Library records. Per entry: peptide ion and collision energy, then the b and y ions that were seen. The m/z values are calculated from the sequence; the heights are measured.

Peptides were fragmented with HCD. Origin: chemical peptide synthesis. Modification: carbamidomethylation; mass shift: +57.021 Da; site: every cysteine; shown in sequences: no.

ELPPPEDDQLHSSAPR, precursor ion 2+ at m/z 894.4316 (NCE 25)
```text
> 175.119; I=4 (y1)
> 243.134; I=20 (b2)
> 272.172; I=7 (y2)
> 340.187; I=5 (b3)
> 676.315; I=15 (y12²⁺)
> 724.842; I=46 (y13²⁺)
> 773.368; I=999 (y14²⁺)
> 829.910; I=8 (y15²⁺)
> 895.474; I=8 (y8)
> 1010.501; I=8 (y9)
> 1351.624; I=19 (y12)
> 1448.676; I=23 (y13)
```

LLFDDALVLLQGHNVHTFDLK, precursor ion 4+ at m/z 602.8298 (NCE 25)
```text
> 147.113; I=30 (y1)
> 227.175; I=453 (b2)
> 260.197; I=338 (y2)
> 470.249; I=23 (y12³⁺)
> 507.944; I=55 (y13³⁺)
> 540.967; I=41 (y14³⁺)
> 584.299; I=102 (y10²⁺)
> 640.683; I=29 (y17³⁺)
> 648.328; I=162 (y11²⁺)
> 675.335; I=40 (b6)
> 679.025; I=91 (y18³⁺)
> 704.870; I=303 (y12²⁺)
> 717.041; I=39 (b19³⁺)
> 728.048; I=999 (y19³⁺)
> 761.412; I=453 (y13²⁺)
> 765.743; I=156 (y20³⁺)
> 775.422; I=24 (b14²⁺)
> 788.419; I=57 (b7)
> 810.946; I=457 (y14²⁺)
> 867.489; I=238 (y15²⁺)
> 887.487; I=55 (b8)
> 903.007; I=63 (y16²⁺)
> 960.521; I=245 (y17²⁺)
> 1000.571; I=22 (b9)
> 1018.034; I=142 (y18²⁺)
```

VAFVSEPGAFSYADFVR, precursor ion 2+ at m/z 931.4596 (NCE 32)
```text
> 171.113; I=175 (b2)
> 175.119; I=272 (y1)
> 318.181; I=400 (b3)
> 421.256; I=292 (y3)
> 536.283; I=108 (y4)
> 607.320; I=62 (y5)
> 615.301; I=63 (y11²⁺)
> 857.415; I=70 (y7)
> 858.436; I=72 (b9)
> 1004.484; I=134 (y8)
> 1005.504; I=77 (b10)
> 1075.521; I=71 (y9)
> 1132.542; I=56 (y10)
> 1229.595; I=999 (y11)
> 1358.638; I=54 (y12)
> 1445.670; I=242 (y13)
> 1544.738; I=51 (y14)
> 1687.800; I=62 (b16)
```

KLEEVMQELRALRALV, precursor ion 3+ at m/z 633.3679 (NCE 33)
```text
> 118.086; I=75 (y1)
> 231.170; I=33 (y2)
> 242.186; I=79 (b2)
> 371.229; I=21 (b3)
> 456.311; I=165 (y8²⁺)
> 500.271; I=20 (b4)
> 520.832; I=21 (y9²⁺)
> 584.862; I=41 (y10²⁺)
> 599.340; I=21 (b5)
> 650.382; I=141 (y11²⁺)
> 699.916; I=171 (y12²⁺)
> 764.437; I=337 (y13²⁺)
> 828.959; I=999 (y14²⁺)
> 885.501; I=815 (y15²⁺)
> 891.009; I=70 (b15²⁺)
> 987.482; I=23 (b8)
```

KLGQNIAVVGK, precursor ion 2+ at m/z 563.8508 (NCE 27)
```text
> 147.113; I=223 (y1)
> 204.134; I=999 (y2)
> 242.186; I=170 (b2)
> 299.208; I=33 (b3)
> 303.203; I=641 (y3)
> 327.700; I=32 (b6²⁺)
> 363.219; I=91 (b7²⁺)
> 402.271; I=141 (y4)
> 412.753; I=38 (b8²⁺)
> 414.751; I=6 (y8²⁺)
> 427.266; I=16 (b4)
> 462.287; I=14 (b9²⁺)
> 473.308; I=169 (y5)
> 499.803; I=47 (y10²⁺)
> 541.309; I=35 (b5)
> 586.392; I=67 (y6)
> 654.393; I=131 (b6)
> 700.435; I=119 (y7)
> 725.430; I=276 (b7)
> 824.499; I=681 (b8)
> 828.494; I=42 (y8)
> 885.515; I=891 (y9)
> 923.567; I=579 (b9)
> 980.589; I=157 (b10)
> 998.599; I=547 (y10)
```

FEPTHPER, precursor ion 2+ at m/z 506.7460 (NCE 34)
```text
> 175.119; I=99 (y1)
> 269.640; I=330 (y4²⁺)
> 277.118; I=170 (b2)
> 304.162; I=7 (y2)
> 320.164; I=104 (y5²⁺)
> 368.690; I=715 (y6²⁺)
> 401.214; I=463 (y3)
> 433.212; I=5 (y7²⁺)
> 538.273; I=258 (y4)
> 639.321; I=155 (y5)
> 736.374; I=999 (y6)
> 865.416; I=18 (y7)
```